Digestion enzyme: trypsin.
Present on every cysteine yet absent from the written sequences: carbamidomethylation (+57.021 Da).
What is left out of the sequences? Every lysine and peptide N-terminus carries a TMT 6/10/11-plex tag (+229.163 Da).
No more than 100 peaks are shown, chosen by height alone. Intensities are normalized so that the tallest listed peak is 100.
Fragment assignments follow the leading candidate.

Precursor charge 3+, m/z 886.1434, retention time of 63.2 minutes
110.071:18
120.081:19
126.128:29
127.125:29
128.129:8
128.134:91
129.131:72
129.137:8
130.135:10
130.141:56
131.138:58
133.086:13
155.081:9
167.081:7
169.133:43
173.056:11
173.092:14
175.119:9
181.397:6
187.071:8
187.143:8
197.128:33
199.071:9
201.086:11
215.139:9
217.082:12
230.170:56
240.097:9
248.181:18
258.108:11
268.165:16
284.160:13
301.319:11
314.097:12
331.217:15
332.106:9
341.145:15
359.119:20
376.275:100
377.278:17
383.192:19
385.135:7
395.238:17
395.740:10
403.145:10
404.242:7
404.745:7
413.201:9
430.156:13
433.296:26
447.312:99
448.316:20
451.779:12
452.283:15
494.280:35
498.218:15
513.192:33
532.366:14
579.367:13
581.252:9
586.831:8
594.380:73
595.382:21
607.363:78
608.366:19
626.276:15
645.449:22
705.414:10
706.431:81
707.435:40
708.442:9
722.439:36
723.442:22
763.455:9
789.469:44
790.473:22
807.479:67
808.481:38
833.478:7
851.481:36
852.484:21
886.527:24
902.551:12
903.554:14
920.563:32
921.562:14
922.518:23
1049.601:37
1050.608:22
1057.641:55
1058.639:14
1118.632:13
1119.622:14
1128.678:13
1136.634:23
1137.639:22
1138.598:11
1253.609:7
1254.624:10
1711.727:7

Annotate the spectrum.
immonium F 120.08
tag reporter 126.13
tag reporter 127.13
tag reporter 128.13
tag reporter 128.13
tag reporter 129.13
tag reporter 129.14
tag reporter 130.14
tag reporter 130.14
tag reporter 131.14
internal TA-H2O 155.08
internal PV-CO 169.13
internal TA 173.09
internal AD 187.07
internal TL-CO 187.14
internal PV 197.13
internal ES-H2O 199.07
internal AE 201.09
internal TL 215.14
internal ES 217.08
tag ion 230.17
internal EQ-H2O 240.10
internal EQ 258.11
internal PVA 268.17
internal SPV 284.16
internal DDT-H2O 314.10
b1 331.22
internal DDT 332.11
y1 376.28
y1 isotope 377.28
internal PVAD 383.19
internal ADDT 403.15
internal ESPV 413.20
y2 447.31
y2 isotope 448.32
b2 494.28
internal PVADD 498.22
a3 579.37
y3 594.38
y3 isotope 595.38
b3 607.36
b3 isotope 608.37
y4-NH3 705.41
b4 706.43
b4 isotope 707.44
b4 2nd isotope 708.44
y4 722.44
y4 isotope 723.44
b5-H2O 789.47
b5-H2O isotope 790.47
b5 807.48
b5 isotope 808.48
y5-H2O 833.48
y5 851.48
y5 isotope 852.48
b6-H2O 902.55
b6-H2O isotope 903.55
b6 920.56
b6 isotope 921.56
y6 922.52
b7 1049.60
b7 isotope 1050.61
b8-H2O 1118.63
b8 1136.63
b8 isotope 1137.64
y8 1138.60
y9 1253.61

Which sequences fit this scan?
{"TYLVTLESPVADDTAEQFAK": 0.99}

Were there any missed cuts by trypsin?
No site was missed.

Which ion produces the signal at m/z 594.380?
m/z 594.380 is due to y3, that is, the last 3 residues (FAK), charge 1+.

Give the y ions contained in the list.
y1, y2, y3, y4, y5, y6, y8 and y9.

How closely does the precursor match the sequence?
Using the theoretical m/z of 886.1422, one obtains an error of +1.3 ppm.